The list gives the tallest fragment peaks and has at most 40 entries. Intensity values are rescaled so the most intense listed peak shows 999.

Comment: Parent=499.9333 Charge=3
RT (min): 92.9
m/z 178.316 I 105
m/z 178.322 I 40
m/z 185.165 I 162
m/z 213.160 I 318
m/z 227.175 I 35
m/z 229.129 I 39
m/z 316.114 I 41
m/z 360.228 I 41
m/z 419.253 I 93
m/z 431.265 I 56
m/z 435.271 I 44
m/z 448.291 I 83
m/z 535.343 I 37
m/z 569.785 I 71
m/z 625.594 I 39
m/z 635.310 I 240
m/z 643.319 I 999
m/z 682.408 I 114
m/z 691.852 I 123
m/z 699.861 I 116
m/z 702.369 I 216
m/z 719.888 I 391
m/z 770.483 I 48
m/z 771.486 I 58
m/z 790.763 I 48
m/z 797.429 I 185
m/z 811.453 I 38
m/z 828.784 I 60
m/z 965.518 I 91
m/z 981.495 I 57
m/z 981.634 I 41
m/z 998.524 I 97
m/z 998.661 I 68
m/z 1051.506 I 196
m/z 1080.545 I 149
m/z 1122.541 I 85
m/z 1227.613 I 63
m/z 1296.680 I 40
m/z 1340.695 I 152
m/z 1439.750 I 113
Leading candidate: VLFAHPDAPDFLR
Confidence in the match: high
Error: +0.3 ppm; Matched intensity: 72%; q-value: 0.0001; Stretches of unproven order: H5-P6, A8-P9
Interpreted peaks: 185.165 (a2); 213.160 (b2); 360.228 (b3); 419.253 (z3); 431.265 (b4); 435.271 (y3); 448.291 (c4); 569.785 (y10++); 635.310 (z11++); 643.319 (y11++); 682.408 (c6); 691.852 (z12++); 699.861 (y12++); 702.369 (z6); 797.429 (c7); 965.518 (c9); 1051.506 (z9); 1080.545 (c10); 1122.541 (z10); 1227.613 (c11); 1340.695 (c12)

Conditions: Experimental condition: organism: Homo sapiens; method: Orbitrap Fusion Lumos, trypsin digest, EThcD. Protein digestion was performed with trypsin. The fragmentation method was EThcD.